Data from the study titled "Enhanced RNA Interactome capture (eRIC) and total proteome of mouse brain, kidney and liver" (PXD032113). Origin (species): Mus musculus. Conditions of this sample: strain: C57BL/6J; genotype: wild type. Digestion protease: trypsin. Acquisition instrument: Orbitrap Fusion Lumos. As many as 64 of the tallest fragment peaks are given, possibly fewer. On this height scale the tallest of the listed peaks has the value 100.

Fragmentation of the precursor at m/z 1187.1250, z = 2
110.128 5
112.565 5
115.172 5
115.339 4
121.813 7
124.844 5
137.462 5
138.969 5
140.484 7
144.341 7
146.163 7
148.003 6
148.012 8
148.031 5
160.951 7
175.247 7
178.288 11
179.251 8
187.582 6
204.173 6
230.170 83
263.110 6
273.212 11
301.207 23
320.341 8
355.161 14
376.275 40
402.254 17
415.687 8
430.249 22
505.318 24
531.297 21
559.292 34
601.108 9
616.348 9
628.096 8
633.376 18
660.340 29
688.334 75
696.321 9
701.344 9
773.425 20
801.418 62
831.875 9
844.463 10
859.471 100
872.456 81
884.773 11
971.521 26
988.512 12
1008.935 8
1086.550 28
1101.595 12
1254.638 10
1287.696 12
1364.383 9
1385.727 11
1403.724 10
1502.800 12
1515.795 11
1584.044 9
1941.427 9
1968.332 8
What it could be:
1. (+229.16)-AEEELAVDSVLEPEQEK(+229.16), probability 99%
Modifications: a TMT 6/10/11-plex tag on the N-terminus and a TMT 6/10/11-plex tag on K17
Formula: C97[13C]8H171N21[15N]2O38
Mass error: -0.4 ppm
Share of listed intensity explained: 74%
Source protein: Eukaryotic translation initiation factor 4 gamma 3 (Eif4g3, Q80XI3)
Residues: 526-542
Species: Mus musculus
Ions assigned: 230.170 whole tag, 273.212 a1, 301.207 b1, 355.161 internal-PEQ, 376.275 y1, 402.254 a2, 430.249 b2, 505.318 y2, 531.297 a3, 559.292 b3, 616.348 y3-NH3, 633.376 y3, 660.340 a4, 688.334 b4, 773.425 a5, 801.418 b5, 844.463 a6, 859.471 y5, 872.456 b6, 971.521 b7, 988.512 y6, 1086.550 b8, 1101.595 y7, 1254.638 b10-H2O, 1287.696 y9, 1385.727 b11